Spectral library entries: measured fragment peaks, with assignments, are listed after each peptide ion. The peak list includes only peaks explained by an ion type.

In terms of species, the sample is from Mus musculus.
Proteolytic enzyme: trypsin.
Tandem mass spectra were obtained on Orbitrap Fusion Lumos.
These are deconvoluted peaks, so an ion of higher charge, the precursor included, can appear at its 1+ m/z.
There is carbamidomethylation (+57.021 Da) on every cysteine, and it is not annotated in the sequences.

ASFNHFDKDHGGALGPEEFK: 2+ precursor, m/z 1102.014
557.245: I = 12 (b5)
649.317: I = 17 (y5)
706.338: I = 44 (y6)
819.339: I = 26 (b7)
819.424: I = 14 (y7)
1004.504: I = 25 (y10)
1062.460: I = 24 (b9)
1141.559: I = 38 (y11)
1199.521: I = 10 (b10)
1256.584: I = 18 (y12)
1497.685: I = 45 (b14)
1554.702: I = 17 (b15)
1646.781: I = 16 (y15)
1780.793: I = 15 (b17)
1881.851: I = 11 (a18)
1897.872: I = 17 (y17)
1909.843: I = 44 (b18)
2056.909: I = 45 (b19)
2203.014: I = 1000 (precursor)
Posterior probability: 99%